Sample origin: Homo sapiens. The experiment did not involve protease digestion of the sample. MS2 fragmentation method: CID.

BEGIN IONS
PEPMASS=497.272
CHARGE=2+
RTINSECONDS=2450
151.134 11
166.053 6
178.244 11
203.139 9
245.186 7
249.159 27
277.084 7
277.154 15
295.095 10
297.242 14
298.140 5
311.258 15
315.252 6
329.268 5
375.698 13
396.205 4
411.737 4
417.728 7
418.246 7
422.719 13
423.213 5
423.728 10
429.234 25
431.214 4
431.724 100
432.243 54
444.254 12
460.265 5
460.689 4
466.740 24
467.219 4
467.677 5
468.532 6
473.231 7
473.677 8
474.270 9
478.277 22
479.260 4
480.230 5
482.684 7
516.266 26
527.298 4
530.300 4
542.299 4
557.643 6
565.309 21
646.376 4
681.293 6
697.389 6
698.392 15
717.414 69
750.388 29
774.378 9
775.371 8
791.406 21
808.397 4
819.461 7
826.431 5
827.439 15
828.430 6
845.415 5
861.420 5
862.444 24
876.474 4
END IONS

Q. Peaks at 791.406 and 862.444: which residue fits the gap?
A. Subtraction gives 71.038, which matches the residue mass of alanine (A) (71.037).

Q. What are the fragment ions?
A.
| m/z | ion |
|---|---|
| 203.139 | y2 +AL |
| 429.234 | y4 +PE |
| 516.266 | y5 +S |
| 478.277 | b4 |
| 565.309 | b5 +S |
| 791.406 | b7 +PE |
| 396.205 | b7++ |
| 862.444 | b8 +A |
| 431.724 | b8++ |
| 460.265 | b4-H2O |
| 774.378 | b7-NH3 |
| 845.415 | b8-NH3 |
| 422.719 | b8-H2O++ |
| 423.213 | b8-NH3++ |
| 298.140 | int(PEA) |

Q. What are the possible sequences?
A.
1. QHLVSPEAL, very high

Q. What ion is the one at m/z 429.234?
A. m/z 429.234, ion y4, the last 4 residues (PEAL), charge 1+.